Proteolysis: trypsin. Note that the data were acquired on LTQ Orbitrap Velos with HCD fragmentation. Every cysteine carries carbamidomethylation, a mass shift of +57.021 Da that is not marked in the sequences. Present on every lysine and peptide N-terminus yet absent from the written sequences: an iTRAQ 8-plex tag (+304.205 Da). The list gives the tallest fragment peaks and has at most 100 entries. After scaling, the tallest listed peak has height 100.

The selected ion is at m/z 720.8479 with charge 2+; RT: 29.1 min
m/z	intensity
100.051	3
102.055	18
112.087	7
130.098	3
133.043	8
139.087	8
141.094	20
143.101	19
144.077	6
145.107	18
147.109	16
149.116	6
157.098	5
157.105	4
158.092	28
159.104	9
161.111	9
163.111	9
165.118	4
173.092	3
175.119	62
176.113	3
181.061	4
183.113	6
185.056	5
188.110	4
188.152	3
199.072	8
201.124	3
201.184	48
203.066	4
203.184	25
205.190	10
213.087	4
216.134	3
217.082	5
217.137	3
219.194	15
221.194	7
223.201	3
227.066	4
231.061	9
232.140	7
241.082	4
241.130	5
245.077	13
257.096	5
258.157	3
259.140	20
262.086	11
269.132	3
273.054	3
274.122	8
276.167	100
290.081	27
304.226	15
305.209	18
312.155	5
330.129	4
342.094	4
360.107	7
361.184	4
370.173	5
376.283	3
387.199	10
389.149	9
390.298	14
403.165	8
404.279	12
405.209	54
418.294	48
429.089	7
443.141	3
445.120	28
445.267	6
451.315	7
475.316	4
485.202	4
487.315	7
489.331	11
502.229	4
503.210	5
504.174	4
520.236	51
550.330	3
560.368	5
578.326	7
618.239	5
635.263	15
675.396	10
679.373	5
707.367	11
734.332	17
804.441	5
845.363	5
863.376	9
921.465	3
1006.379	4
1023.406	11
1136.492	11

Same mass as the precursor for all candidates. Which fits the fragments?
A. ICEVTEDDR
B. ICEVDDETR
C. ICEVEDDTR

B

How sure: 0.99
Ion assignments: 102.055 = Imm-E, 112.087 = Imm-R-NH3, 133.043 = Imm-C(cam), 157.105 = y1-H2O, 158.092 = y1-NH3, 175.119 = y1, 203.066 = DD-CO internal, 217.082 = DE-CO internal, 227.066 = DE-H2O internal, 231.061 = DD internal, 245.077 = DE internal, 258.157 = y2-H2O, 259.140 = y2-NH3, 262.086 = CE-CO internal, 276.167 = y2, 290.081 = CE internal, 305.209 = intact tag, 330.129 = VDD internal, 342.094 = DDE-H2O internal, 360.107 = DDE internal, 387.199 = y3-H2O, 389.149 = CEV internal, 390.298 = a1, 405.209 = y3, 418.294 = b1, 502.229 = y4-H2O, 503.210 = y4-NH3, 504.174 = CEVD internal, 520.236 = y4, 550.330 = a2, 578.326 = b2, 618.239 = y5-NH3, 635.263 = y5, 679.373 = a3, 707.367 = b3, 734.332 = y6, 845.363 = y7-H2O, 863.376 = y7, 921.465 = b5, 1006.379 = y8-NH3, 1023.406 = y8